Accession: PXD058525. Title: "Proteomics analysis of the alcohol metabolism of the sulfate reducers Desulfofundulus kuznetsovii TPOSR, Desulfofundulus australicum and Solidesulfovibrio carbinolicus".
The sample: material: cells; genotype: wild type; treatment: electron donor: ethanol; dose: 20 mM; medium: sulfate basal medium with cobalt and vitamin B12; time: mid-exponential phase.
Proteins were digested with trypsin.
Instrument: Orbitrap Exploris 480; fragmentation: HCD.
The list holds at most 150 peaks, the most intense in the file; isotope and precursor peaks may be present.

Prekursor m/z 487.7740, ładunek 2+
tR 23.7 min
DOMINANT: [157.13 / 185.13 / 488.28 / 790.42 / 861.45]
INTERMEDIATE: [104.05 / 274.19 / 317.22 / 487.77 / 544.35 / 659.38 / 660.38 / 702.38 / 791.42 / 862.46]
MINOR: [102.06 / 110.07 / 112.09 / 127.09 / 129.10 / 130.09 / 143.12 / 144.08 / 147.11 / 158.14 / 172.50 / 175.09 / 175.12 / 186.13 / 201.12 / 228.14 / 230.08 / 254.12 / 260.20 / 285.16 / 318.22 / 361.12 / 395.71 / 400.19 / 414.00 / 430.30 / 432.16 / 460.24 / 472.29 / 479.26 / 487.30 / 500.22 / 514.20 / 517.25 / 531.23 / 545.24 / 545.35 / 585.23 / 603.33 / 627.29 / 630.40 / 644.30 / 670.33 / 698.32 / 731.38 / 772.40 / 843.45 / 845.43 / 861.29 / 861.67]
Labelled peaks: {"147.11": "y1 +K", "260.20": "y2 +L", "317.22": "y3 +G", "430.30": "y4 +I", "544.35": "y5 +N", "659.38": "y6 +D", "790.42": "y7 +M", "395.71": "y7^2", "861.45": "y8 +A", "185.13": "b2 +IA", "545.24": "b5 +MDN", "129.10": "y1-H2O", "130.09": "y1-NH3", "772.40": "y7-H2O", "843.45": "y8-H2O", "698.32": "b7-NH3", "157.13": "a2", "517.25": "a5", "479.26": "precursor-NH3^2", "487.77": "precursor^2", "230.08": "DN internal", "285.16": "NIG internal", "361.12": "MDN internal", "400.19": "DNIG internal", "432.16": "AMDN internal", "104.05": "immonium M", "158.14": "a2 isotope", "186.13": "b2 isotope", "318.22": "y3 isotope", "545.35": "y5 isotope", "660.38": "y6 isotope", "791.42": "y7 isotope", "862.46": "y8 isotope"}
Putative peptide: IAMDNIGLK
Confidence: confident
PTMs: none | Formula: C42H75N11O13S | Calculated mass: 973.5267 Da | Precursor error: +7.0 ppm | Intensity explained: 80% | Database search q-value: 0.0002 | Measured neutral mass: 973.533 Da